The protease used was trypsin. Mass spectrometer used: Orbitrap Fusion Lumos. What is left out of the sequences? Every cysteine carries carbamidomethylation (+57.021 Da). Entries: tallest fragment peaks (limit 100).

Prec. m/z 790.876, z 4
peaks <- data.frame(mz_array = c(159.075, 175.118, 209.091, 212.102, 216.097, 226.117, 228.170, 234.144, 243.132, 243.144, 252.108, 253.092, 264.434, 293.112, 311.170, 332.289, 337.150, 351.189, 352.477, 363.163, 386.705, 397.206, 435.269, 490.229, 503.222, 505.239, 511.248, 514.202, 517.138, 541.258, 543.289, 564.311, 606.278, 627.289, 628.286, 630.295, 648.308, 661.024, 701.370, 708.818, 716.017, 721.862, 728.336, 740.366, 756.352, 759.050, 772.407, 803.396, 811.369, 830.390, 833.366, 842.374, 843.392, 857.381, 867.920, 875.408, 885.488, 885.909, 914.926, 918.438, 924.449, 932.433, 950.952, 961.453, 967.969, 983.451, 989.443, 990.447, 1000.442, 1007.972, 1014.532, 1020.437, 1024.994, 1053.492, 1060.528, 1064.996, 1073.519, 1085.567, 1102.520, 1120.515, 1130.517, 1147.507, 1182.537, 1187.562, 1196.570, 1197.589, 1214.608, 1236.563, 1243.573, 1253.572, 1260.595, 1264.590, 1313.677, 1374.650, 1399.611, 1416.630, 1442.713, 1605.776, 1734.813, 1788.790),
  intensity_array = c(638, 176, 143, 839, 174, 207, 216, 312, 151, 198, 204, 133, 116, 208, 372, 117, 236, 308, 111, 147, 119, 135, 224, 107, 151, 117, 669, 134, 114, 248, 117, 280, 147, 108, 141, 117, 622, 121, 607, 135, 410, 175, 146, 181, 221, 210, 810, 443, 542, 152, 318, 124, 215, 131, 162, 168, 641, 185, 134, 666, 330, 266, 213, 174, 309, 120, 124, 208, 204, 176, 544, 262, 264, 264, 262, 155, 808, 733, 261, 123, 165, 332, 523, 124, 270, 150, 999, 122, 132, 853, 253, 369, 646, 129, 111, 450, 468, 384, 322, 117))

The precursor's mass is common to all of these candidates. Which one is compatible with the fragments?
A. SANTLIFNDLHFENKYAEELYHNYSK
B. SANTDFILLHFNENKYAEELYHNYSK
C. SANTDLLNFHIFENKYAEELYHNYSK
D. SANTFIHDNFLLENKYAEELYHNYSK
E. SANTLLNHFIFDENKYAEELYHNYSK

D
b and y ions that find a matching peak: 13 for A, 13 for B, 13 for C, 17 for D and 13 for E.

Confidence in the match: almost certain
Assignments:
* 159.075 = b(2)
* 234.144 = y(2)
* 363.163 = int NTF
* 397.206 = y(3)
* 490.229 = int DNFL
* 503.222 = b(5)-H2O
* 511.248 = y(4)
* 514.202 = int HDNF
* 627.289 = y(10)(2+)
* 630.295 = y(5)-H2O
* 648.308 = y(5)
* 708.818 = y(11)(2+)
* 811.369 = y(6)
* 924.449 = y(7)
* 950.952 = y(15)(2+)
* 1000.442 = b(9)
* 1053.492 = y(8)
* 1147.507 = b(10)
* 1182.537 = y(9)
* 1243.573 = b(11)-NH3
* 1253.572 = y(10)
* 1260.595 = b(11)
* 1399.611 = y(11)-NH3
* 1416.630 = y(11)